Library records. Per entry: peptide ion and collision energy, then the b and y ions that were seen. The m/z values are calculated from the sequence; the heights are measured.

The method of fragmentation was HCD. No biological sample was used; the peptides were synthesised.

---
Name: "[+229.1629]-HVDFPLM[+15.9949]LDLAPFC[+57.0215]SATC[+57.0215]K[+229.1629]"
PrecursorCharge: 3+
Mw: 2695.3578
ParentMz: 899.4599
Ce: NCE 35
masses: [268.657, 291.166, 364.700, 367.229, 376.276, 413.226, 466.298, 469.768, 478.231, 536.306, 543.286, 551.765, 581.324, 599.828, 600.291, 635.810, 637.354, 657.342, 708.391, 713.884, 728.393, 795.423, 825.446, 938.530, 955.454, 1085.565, 1102.522, 1199.575, 1270.612, 1313.676, 1383.696, 1426.760, 1497.797]
heights: [1, 3, 14, 13, 22, 54, 15, 34, 3, 30, 45, 2, 59, 4, 15, 5, 36, 50, 24, 1, 83, 37, 7, 34, 33, 10, 14, 100, 13, 12, 3, 7, 9]
assignment: ["y2++", "b3++", "b4++", "b1+", "y1+", "b5++", "b2+", "b6++", "y6++", "y2+", "b7++", "y7++", "b3+", "b8++", "y8++", "y9++", "y3+", "b9++", "y4+", "b10++", "b4+", "y5+", "b5+", "b6+", "y6+", "b7+", "y7+", "y8+", "y9+", "b9+", "y10+", "b10+", "b11+"]

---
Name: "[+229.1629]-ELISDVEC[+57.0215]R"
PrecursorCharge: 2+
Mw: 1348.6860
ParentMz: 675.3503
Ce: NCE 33
masses: [175.119, 335.150, 359.213, 472.297, 563.261, 585.381, 672.413, 678.288, 765.320, 787.440, 878.404, 886.508, 991.488, 1015.551, 1175.582]
heights: [27, 66, 32, 32, 76, 29, 8, 3, 22, 100, 16, 23, 32, 49, 9]
assignment: ["y1+", "y2+", "b1+", "b2+", "y4+", "b3+", "b4+", "y5+", "y6+", "b5+", "y7+", "b6+", "y8+", "b7+", "b8+"]

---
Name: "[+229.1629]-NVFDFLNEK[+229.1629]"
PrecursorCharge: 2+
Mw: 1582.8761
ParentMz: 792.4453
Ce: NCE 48
masses: [344.213, 376.276, 443.282, 505.318, 590.350, 619.361, 705.377, 732.445, 852.445, 879.514]
heights: [100, 18, 23, 6, 6, 6, 34, 2, 4, 2]
assignment: ["b1+", "y1+", "b2+", "y2+", "b3+", "y3+", "b4+", "y4+", "b5+", "y5+"]

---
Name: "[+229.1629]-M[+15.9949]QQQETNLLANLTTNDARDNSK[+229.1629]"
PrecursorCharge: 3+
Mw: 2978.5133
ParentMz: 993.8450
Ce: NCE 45
masses: [376.276, 377.206, 424.743, 460.262, 463.308, 505.264, 517.775, 574.797, 577.351, 625.320, 633.323, 675.844, 692.378, 732.386, 761.381, 789.408, 824.926, 848.479, 881.468, 890.424, 919.516, 991.472, 1034.543, 1045.556, 1105.515, 1148.586, 1218.599, 1249.633, 1350.681, 1577.808, 1648.845, 1761.929]
heights: [52, 27, 4, 77, 39, 20, 7, 3, 80, 5, 23, 6, 47, 7, 39, 5, 7, 7, 6, 12, 100, 8, 9, 5, 17, 9, 5, 15, 18, 9, 13, 6]
assignment: ["y1+", "b1+", "y5++", "y6++", "y2+", "b2+", "y7++", "y8++", "y3+", "y9++", "b3+", "y10++", "y4+", "y11++", "b4+", "y12++", "y13++", "y5+", "y14++", "b5+", "y6+", "b6+", "y7+", "y17++", "b7+", "y8+", "b8+", "y9+", "y10+", "y12+", "y13+", "y14+"]

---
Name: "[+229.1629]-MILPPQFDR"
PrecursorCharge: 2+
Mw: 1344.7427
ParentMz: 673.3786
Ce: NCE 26
masses: [175.119, 290.146, 361.211, 437.214, 474.295, 565.273, 587.379, 662.326, 684.432, 759.378, 872.462, 909.543, 985.547, 1056.611, 1171.638]
heights: [70, 2, 37, 2, 46, 1, 100, 6, 4, 70, 27, 9, 29, 2, 32]
assignment: ["y1+", "y2+", "b1+", "y3+", "b2+", "y4+", "b3+", "y5+", "b4+", "y6+", "y7+", "b6+", "y8+", "b7+", "b8+"]